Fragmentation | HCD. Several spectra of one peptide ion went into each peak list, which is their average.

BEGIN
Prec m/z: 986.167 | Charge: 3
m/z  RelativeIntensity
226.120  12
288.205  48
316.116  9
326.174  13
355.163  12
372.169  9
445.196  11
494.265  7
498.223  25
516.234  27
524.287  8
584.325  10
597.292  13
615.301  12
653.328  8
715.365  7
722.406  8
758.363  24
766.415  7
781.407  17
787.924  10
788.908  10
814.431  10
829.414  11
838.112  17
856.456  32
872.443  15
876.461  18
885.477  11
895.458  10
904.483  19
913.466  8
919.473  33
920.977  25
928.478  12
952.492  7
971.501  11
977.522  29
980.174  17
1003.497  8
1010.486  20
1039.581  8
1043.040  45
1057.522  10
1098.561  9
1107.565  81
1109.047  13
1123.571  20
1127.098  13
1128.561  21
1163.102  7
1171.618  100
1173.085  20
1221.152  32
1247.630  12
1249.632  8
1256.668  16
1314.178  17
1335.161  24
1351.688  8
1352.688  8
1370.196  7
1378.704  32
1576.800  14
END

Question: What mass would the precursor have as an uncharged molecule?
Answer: 2955.479 Da, obtained as 3 × (m/z − 1.00728).

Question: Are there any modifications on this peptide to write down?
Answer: No, none.

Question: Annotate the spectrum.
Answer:
m/z 288.205: y2 +IR
m/z 722.406: y13^2+
m/z 787.924: y14^2+ +M
m/z 856.456: y15^2+ +H
m/z 920.977: y16^2+ +E
m/z 977.522: y17^2+ +L
m/z 1107.565: y19^2+ +EM
m/z 1171.618: y20^2+ +K
m/z 1221.152: y21^2+ +V
m/z 1256.668: y22^2+ +A
m/z 1314.178: y23^2+ +D
m/z 876.461: y23^3+
m/z 1378.704: y24^2+ +E
m/z 919.473: y24^3+
m/z 952.492: y25^3+ +V
m/z 445.196: b4
m/z 516.234: b5 +A
m/z 615.301: b6 +V
m/z 872.443: b8 +KE
m/z 1003.497: b9 +M
m/z 1335.161: b24^2+
m/z 584.325: y10-NH3^2+
m/z 1163.102: y20-NH3^2+
m/z 1370.196: y24-NH3^2+
m/z 498.223: b5-H2O
m/z 597.292: b6-H2O
m/z 1098.561: b10-H2O
m/z 980.174: p-H2O^3+
m/z 316.116: internal-EDA

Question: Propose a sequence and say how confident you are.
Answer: TVEDAVKEMLEHMASTLAQGERIEIR
Est. probability: 99%